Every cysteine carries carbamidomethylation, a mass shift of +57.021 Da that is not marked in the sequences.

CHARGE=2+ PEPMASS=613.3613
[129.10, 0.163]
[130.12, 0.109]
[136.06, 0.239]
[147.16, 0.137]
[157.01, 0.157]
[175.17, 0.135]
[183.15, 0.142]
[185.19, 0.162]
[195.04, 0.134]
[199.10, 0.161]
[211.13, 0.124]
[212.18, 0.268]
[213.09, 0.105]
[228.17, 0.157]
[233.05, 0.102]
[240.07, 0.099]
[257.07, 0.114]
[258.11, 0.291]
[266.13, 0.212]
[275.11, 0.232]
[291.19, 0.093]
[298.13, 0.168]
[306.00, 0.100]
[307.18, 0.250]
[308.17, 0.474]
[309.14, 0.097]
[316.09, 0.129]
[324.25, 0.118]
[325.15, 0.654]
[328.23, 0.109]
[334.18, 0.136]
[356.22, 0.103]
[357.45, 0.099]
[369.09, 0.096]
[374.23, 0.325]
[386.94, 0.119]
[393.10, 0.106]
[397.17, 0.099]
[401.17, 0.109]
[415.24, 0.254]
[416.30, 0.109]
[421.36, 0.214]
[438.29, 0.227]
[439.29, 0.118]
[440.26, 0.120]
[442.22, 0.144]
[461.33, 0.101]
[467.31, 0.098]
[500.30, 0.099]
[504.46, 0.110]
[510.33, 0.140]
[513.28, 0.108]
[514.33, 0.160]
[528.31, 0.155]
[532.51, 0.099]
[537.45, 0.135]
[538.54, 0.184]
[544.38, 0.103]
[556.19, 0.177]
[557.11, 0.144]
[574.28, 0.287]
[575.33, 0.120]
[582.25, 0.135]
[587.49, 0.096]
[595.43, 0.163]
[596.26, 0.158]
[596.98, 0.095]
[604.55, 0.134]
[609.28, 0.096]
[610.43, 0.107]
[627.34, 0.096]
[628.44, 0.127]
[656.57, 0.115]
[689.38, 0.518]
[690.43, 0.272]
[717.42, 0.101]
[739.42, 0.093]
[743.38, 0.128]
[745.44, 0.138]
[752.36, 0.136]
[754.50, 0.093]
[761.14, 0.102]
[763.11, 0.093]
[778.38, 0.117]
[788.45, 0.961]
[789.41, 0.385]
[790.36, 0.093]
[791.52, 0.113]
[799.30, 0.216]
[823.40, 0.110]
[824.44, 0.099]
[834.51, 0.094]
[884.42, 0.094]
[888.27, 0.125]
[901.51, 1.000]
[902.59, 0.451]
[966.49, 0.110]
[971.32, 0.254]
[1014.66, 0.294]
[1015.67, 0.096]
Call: NPLLVDSIVQK - secure, 99%
Mods: none
Calculated mass: 1224.7078 Da
Precursor error: +0.2 ppm
Source protein: Ribosomal RNA small subunit methyltransferase (DIM1A, O22268)
Location: 39-49
Organism: Arabidopsis thaliana
Precursor neutral mass: 1224.708 Da
Order not fixed by the main ion series: N1-P2
Labelled peaks: 129.10 y1-H2O, 147.16 y1, 195.04 b2-NH3, 212.18 b2, 258.11 y2-NH3, 275.11 y2, 307.18 b3-H2O, 308.17 b3-NH3, 325.15 b3, 356.22 y3-H2O, 374.23 y3, 438.29 b4, 574.28 y5, 575.33 y5 iso1, 604.55 precursor-H2O^2, 689.38 y6, 690.43 y6 iso1, 739.42 b7, 788.45 y7, 789.41 y7 iso1, 834.51 b8-H2O, 901.51 y8, 902.59 y8 iso1, 1014.66 y9, 1015.67 y9 iso1

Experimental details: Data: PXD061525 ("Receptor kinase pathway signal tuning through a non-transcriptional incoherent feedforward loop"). Taxonomy: Arabidopsis thaliana. The sample: treatment: CLE45 peptide; material: roots; dose: 20 nM; time: 3 h treatment; extract: anti-GFP immunoprecipitate, gel lane 15-250 kDa. The sample was digested using trypsin. Instrument used: Orbitrap Fusion. The fragment scans are low resolution (about ±0.5 m/z).